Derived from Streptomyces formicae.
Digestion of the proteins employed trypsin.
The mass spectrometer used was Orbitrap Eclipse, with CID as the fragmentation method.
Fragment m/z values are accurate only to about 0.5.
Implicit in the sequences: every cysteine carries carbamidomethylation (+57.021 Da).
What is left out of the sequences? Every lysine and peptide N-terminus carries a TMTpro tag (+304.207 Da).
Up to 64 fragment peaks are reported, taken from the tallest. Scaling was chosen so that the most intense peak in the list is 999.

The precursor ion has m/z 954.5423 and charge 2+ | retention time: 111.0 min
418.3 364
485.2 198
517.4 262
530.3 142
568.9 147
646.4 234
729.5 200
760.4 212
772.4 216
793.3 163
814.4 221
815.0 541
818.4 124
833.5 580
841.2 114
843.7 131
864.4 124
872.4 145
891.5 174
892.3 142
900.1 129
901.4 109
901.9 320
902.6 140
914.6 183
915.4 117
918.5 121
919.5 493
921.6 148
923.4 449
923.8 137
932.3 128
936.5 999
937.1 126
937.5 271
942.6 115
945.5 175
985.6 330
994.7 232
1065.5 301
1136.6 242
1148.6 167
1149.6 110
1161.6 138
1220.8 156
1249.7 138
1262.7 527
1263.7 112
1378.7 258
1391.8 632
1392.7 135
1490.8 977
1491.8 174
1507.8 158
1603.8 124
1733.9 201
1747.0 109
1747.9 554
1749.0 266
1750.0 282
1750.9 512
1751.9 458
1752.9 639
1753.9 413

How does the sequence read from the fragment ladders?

The precursor ion at m/z 954.5423 carries charge 2+, so its neutral mass is 1907.070 Da.

The y ladder begins at 19.018 (water plus a proton) and is read from the C-terminus:
y? 530.3: +511.3 = unidentified residues
y? 772.4: +242.1 = a gap consistent with E + L/I, or N + Q
y? 914.6: +142.2 = a gap consistent with A + A
y? 985.6: +71.0 = A
y? 1148.6: +163.0 = Y
y? 1262.7: +114.1 = N
y? 1391.8: +129.1 = E
y? 1490.8: +99.0 = V
From: last y ion; to: whole peptide (MH+); difference: 417.3 = L/I with the terminal +304.21

Take a proton (1.007) as the start and read the b series from the N-terminus:
b1 418.3: +417.3 = L/I with the terminal +304.21
b2 517.4: +99.1 = V
b3 646.4: +129.0 = E
b4 760.4: +114.0 = N
b5 923.4: +163.0 = Y
b6 994.7: +71.3 = A
b7 1065.5: +70.8 = A
b8 1136.6: +71.1 = A
b9 1249.7: +113.1 = L/I
b10 1378.7: +129.0 = E
b11 1507.8: +129.1 = E
b13 1733.9: +226.1 = a gap consistent with E + P, or L/I + L/I
Subtracting water and the last b ion from MH+: 156.2 = R

Reading, N- to C-terminus: LVENYAAALEE[gap 226.1]R (unresolved stretches are given as masses). L = Leu or Ile.

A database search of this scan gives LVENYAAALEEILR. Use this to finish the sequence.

226.1 Da is IL, whose residues add up to 226.168.
Whole peptide: calculated 1907.069 Da, measured 1907.070.

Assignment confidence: 99%
Peak annotations: 530.3 [y4], 772.4 [y6 +LE], 914.6 [y8 +AA], 985.6 [y9 +A], 1148.6 [y10 +Y], 1262.7 [y11 +N], 1391.8 [y12 +E], 1490.8 [y13 +V], 418.3 [b1 +L], 517.4 [b2 +V], 646.4 [b3 +E], 760.4 [b4 +N], 923.4 [b5 +Y], 994.7 [b6 +A], 1065.5 [b7 +A], 1136.6 [b8 +A], 1249.7 [b9 +L], 1378.7 [b10 +E], 1507.8 [b11 +E], 1733.9 [b13 +IL], 1603.8 [b12-NH3], 945.5 [precursor-H2O 2+], 915.4 [y8 iso1], 1149.6 [y10 iso1], 1263.7 [y11 iso1], 1392.7 [y12 iso1], 1491.8 [y13 iso1]